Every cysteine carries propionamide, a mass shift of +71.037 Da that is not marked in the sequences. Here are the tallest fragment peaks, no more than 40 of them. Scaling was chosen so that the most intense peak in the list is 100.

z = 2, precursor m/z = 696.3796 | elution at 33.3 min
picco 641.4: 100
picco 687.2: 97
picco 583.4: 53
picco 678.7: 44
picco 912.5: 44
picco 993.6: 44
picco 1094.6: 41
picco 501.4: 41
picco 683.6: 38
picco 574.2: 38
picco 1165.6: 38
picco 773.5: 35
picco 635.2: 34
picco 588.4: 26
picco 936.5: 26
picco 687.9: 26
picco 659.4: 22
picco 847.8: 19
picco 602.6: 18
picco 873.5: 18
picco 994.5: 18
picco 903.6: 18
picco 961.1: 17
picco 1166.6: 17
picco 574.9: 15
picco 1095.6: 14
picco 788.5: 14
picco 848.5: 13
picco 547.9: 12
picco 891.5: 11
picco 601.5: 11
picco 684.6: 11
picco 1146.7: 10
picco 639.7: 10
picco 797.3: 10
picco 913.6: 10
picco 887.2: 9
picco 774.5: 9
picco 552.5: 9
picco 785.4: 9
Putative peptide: ILATGYNGTPSGIK, 0.99
Error: -0.7 ppm
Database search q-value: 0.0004
Neutral mass: 1390.745 Da
Residues the ladder does not order: G8-T9, P10-K14
Fragment ions:
picco 641.4: 100 <?>
picco 687.2: 97 <prec-H2O²⁺>
picco 583.4: 53 <y12²⁺>
picco 678.7: 44 <?>
picco 912.5: 44 <?>
picco 993.6: 44 <y10>
picco 1094.6: 41 <y11>
picco 501.4: 41 <y5>
picco 683.6: 38 <?>
picco 574.2: 38 <?>
picco 1165.6: 38 <y12>
picco 773.5: 35 <y8>
picco 635.2: 34 <?>
picco 588.4: 26 <?>
picco 936.5: 26 <y9>
picco 687.9: 26 <?>
picco 659.4: 22 <y7>
picco 847.8: 19 <?>
picco 602.6: 18 <?>
picco 873.5: 18 <b9-H2O>
picco 994.5: 18 <y10 iso1>
picco 903.6: 18 <?>
picco 961.1: 17 <?>
picco 1166.6: 17 <y12 iso1>
picco 574.9: 15 <?>
picco 1095.6: 14 <y11 iso1>
picco 788.5: 14 <?>
picco 848.5: 13 <?>
picco 547.9: 12 <y11²⁺>
picco 891.5: 11 <b9>
picco 601.5: 11 <?>
picco 684.6: 11 <?>
picco 1146.7: 10 <?>
picco 639.7: 10 <?>
picco 797.3: 10 <?>
picco 913.6: 10 <?>
picco 887.2: 9 <?>
picco 774.5: 9 <y8 iso1>
picco 552.5: 9 <?>
picco 785.4: 9 <?>

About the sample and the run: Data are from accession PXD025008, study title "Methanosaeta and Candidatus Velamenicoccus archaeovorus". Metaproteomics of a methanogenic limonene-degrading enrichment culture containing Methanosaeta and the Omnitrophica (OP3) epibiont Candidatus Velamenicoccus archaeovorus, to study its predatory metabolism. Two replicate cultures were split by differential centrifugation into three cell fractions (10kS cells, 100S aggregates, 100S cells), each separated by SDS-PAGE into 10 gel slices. Differential ultracentrifugation (10 000 S and 100 S), protein extraction, SDS-PAGE with 10 slices per lane, in-gel trypsin digestion, C18 ZipTip cleanup, Easy-nLC II nano-HPLC with LTQ Orbitrap Velos MS/MS. Sample details: run type: fraction series; organism: Methanosaeta and Candidatus Velamenicoccus archaeovorus (enrichment culture); material: cells; medium: methanogenic medium with limonene as carbon source; fraction: gel slice 10. Protease: trypsin. Mass spectrometer LTQ Orbitrap Velos, fragmentation CID. The fragment scans are low resolution (about ±0.5 m/z).